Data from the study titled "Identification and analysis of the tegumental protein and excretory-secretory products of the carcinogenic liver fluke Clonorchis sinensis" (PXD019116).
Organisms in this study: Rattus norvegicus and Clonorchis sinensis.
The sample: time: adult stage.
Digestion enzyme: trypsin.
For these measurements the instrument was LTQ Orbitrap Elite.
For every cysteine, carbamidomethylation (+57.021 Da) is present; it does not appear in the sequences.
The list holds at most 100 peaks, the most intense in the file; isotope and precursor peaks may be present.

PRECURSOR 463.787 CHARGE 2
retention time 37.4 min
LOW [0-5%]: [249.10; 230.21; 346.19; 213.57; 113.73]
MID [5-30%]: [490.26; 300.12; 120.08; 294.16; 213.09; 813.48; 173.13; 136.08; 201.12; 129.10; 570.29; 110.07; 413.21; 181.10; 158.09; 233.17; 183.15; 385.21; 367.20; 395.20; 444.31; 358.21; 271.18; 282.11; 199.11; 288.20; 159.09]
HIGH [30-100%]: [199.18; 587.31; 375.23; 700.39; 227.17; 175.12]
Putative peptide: IILPDSIR
Estimated confidence: 0.99
PTMs: none | Elemental formula: C42H75N11O12 | Monoisotopic mass: 925.5597 Da | Matched intensity: 72% | Bond coverage: 7 of 7 | From protein: Cystathionine beta-synthase (CSKR_113696, A0A8T1MXP9) | Protein positions: 340-347 | Taxon: Clonorchis sinensis | Observed mass: 925.559 Da | Cleavage: one end was not made by the enzyme
Explained peaks: 175.12 is y(1) +R, 288.20 is y(2) +I, 375.23 is y(3) +S, 490.26 is y(4) +D, 587.31 is y(5) +P, 294.16 is y(5)^2, 700.39 is y(6) +L, 813.48 is y(7) +I, 227.17 is b(2) +II, 158.09 is y(1)-17, 570.29 is y(5)-17, 199.18 is a(2), 213.09 is internal-PD, 300.12 is internal-PDS